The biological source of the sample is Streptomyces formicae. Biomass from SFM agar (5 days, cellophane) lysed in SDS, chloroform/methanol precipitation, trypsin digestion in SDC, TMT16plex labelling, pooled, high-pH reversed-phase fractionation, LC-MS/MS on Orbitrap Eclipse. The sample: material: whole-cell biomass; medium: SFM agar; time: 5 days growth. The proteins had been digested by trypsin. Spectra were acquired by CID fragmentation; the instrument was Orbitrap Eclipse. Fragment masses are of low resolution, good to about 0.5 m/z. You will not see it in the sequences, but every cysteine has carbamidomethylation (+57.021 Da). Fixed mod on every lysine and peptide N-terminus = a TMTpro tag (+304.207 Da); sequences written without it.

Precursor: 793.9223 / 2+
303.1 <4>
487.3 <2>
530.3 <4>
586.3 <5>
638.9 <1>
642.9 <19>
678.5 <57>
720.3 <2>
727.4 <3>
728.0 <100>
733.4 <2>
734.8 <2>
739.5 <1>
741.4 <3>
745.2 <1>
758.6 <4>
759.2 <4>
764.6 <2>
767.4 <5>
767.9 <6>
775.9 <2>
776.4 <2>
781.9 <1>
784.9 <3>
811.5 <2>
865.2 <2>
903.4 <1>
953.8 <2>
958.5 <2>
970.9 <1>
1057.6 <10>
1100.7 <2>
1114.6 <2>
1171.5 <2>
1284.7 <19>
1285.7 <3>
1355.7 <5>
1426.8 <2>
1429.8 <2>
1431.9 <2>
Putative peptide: EYVDFVGGIAVN
Confidence: secure
Competing matches: none close
Mods: only the fixed ones
Molecular formula: C67[13C]7H112N14[15N]2O22
Calculated mass: 1585.8313 Da
Precursor mass error: -0.8 ppm
Explained intensity: 45%
Cleavages seen: 7 of 11
Residues the ladder does not order: E1-D4, V11-N12
Matched peaks: 303.1 [y(3)], 530.3 [y(6)], 776.4 [y(8)], 958.5 [b(5)], 1057.6 [b(6)], 1114.6 [b(7)], 1171.5 [b(8)], 1284.7 [b(9)], 642.9 [b(9)^2], 1355.7 [b(10)], 678.5 [b(3)-18], 784.9 [precursor-18^2], 1285.7 [b(9) 13C]